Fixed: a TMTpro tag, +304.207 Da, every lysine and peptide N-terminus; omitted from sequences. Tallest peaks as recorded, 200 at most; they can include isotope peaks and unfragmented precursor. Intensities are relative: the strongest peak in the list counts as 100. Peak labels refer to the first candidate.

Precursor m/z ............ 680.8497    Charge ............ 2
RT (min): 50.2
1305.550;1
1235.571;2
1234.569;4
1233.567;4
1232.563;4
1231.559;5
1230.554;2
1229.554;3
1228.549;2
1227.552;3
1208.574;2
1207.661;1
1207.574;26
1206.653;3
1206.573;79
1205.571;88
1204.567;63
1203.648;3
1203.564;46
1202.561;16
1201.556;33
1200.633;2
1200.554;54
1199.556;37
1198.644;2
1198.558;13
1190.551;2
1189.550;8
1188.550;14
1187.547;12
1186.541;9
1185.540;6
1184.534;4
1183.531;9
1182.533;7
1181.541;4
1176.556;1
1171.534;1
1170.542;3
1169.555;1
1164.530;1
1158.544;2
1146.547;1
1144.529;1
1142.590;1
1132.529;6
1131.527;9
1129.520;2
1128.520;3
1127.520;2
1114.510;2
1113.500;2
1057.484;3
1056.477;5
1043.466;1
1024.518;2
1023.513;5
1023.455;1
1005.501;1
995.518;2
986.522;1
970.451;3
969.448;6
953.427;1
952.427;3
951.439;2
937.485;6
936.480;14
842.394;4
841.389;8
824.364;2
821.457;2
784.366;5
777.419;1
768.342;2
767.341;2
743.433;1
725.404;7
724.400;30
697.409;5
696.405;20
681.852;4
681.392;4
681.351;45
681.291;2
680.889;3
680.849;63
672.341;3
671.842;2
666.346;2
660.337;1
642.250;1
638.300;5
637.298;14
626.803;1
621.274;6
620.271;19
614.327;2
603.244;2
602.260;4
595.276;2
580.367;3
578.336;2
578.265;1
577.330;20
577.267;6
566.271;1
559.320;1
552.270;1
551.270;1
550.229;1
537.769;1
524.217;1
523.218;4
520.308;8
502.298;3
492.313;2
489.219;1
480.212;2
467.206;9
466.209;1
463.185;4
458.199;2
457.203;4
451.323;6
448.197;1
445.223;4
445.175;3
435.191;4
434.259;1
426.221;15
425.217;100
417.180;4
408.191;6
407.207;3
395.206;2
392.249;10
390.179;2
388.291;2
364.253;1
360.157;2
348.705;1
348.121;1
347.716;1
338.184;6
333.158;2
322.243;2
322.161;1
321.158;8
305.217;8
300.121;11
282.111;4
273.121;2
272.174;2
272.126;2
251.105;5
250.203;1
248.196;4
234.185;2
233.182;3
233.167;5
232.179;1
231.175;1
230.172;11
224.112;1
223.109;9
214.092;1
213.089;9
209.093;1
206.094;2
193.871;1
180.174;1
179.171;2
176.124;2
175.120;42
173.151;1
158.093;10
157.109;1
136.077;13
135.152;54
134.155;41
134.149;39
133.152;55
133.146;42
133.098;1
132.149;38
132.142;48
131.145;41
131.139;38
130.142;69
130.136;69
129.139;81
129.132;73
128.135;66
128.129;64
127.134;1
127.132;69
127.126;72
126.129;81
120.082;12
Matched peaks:
120.08 → immonium F
126.13 → reporter ion
127.13 → reporter ion
127.13 → reporter ion
127.13 → reporter ion
128.13 → reporter ion
128.14 → reporter ion
129.13 → reporter ion
129.14 → reporter ion
130.14 → reporter ion
130.14 → reporter ion
131.14 → reporter ion
131.15 → reporter ion
132.14 → reporter ion
132.15 → reporter ion
133.15 → reporter ion
133.15 → reporter ion
134.15 → reporter ion
134.16 → reporter ion
135.15 → reporter ion
136.08 → immonium Y
157.11 → y1-H2O+
158.09 → y1-NH3+
175.12 → y1+
176.12 → y1+ 13C
282.11 → internal PDS-H2O
300.12 → internal PDS
305.22 → intact tag
321.16 → y2-NH3+
322.16 → y2-NH3+ 13C
333.16 → internal QGF
338.18 → y2+
360.16 → internal FPD
364.25 → a1+
392.25 → b1+
407.21 → y3-H2O+
408.19 → y3-NH3+
417.18 → internal GFPD
425.22 → y3+
426.22 → y3+ 13C
463.19 → internal PDSY
492.31 → a2+
502.30 → b2-H2O+
520.31 → b2+
523.22 → y4-NH3+
524.22 → y4-NH3+ 13C
559.32 → b3-H2O+
577.33 → b3+
578.34 → b3+ 13C
620.27 → y5-NH3+
621.27 → y5-NH3+ 13C
637.30 → y5+
638.30 → y5+ 13C
671.84 → precursor-H2O++
672.34 → precursor-NH3++
680.85 → precursor++
681.35 → precursor++ 13C
681.85 → precursor++ 13C2
696.41 → a4+
697.41 → a4+ 13C
724.40 → b4+
725.40 → b4+ 13C
767.34 → y6-NH3+
784.37 → y6+
821.46 → b5+
824.36 → y7-NH3+
841.39 → y7+
842.39 → y7+ 13C
936.48 → b6+
937.49 → b6+ 13C
951.44 → y8-H2O+
952.43 → y8-NH3+
953.43 → y8-NH3+ 13C
969.45 → y8+
970.45 → y8+ 13C
995.52 → a7+
1005.50 → b7-H2O+
1023.51 → b7+
1024.52 → b7+ 13C
1169.56 → b8-NH3+
Sequence: SQGFPDSYR
Confidence in the match: 0.99
Molecular formula: C54[13C]7H90N14[15N]2O19
Mass error: +7.7 ppm
Bonds covered: 8 of 8
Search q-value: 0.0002
Protein: DNA (cytosine-5)-methyltransferase 1 (Dnmt1, P13864)
Species: Mus musculus
Precursor neutral mass: 1359.685 Da

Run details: The biological source of the sample is Mus musculus. The sample: run type: fraction series; material: cerebellum; fraction: 54. For digestion, trypsin was used. The measurements used Orbitrap Exploris 480 as the mass spectrometer and HCD for fragmentation.